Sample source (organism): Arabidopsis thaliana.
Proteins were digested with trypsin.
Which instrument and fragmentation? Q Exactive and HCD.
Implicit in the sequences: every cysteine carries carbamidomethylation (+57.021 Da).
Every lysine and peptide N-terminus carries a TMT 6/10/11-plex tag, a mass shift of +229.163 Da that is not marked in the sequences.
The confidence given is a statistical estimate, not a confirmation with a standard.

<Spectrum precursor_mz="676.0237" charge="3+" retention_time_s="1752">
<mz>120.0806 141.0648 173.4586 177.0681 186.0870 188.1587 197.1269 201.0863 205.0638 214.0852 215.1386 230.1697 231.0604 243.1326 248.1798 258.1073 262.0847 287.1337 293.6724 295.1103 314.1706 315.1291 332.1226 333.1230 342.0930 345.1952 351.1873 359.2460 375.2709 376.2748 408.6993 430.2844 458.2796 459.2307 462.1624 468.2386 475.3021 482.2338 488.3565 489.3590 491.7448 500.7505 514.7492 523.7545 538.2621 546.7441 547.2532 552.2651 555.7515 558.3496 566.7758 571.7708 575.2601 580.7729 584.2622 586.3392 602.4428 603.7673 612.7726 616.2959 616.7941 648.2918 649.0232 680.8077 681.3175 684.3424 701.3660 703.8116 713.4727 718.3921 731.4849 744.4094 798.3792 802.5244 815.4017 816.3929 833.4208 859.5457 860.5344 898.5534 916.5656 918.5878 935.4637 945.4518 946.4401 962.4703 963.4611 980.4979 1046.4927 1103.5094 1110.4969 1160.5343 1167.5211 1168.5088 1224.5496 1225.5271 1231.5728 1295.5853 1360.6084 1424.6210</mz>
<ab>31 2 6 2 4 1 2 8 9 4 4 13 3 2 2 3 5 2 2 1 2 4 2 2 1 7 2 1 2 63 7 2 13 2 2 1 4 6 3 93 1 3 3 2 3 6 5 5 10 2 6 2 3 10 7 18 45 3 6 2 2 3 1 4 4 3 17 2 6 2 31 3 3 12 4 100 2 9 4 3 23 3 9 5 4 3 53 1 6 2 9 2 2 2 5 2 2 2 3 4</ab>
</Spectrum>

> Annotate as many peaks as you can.
120.08 (Imm-F); 177.07 (internal M(ox)G-CO); 186.09 (internal GGA); 201.09 (internal AE); 205.06 (internal M(ox)G); 215.14 (internal EI-CO); 230.17 (whole tag); 231.06 (internal DD); 243.13 (internal EI); 258.11 (internal GAE); 262.08 (internal M(ox)GG); 295.11 (internal FM(ox)); 314.17 (internal AEI); 315.13 (internal GGAE); 333.12 (internal M(ox)GGA); 345.20 (b1); 359.25 (y1-NH3); 376.27 (y1); 458.28 (b2); 489.36 (y2); 558.35 (a3); 586.34 (b3); 602.44 (y3); 684.34 (b4-NH3); 701.37 (b4); 713.47 (y4-H2O); 731.48 (y4); 798.38 (b5-H2O); 802.52 (y5); 816.39 (b5); 859.55 (y6); 898.55 (y7-H2O); 916.57 (y7); 935.46 (a6); 945.45 (b6-H2O); 946.44 (b6-NH3); 963.46 (b6); 1046.49 (b7-CH4SO); 1110.50 (b7); 1160.53 (b9-CH4SO); 1167.52 (b8); 1224.55 (b9); 1231.57 (b10-CH4SO); 1295.59 (b10); 1424.62 (b11)

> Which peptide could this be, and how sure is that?
DLQDDFM(ox)GGAEIIK (99%)

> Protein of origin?
Elongation factor 2 (LOS1, Q9ASR1), residues 544 to 557.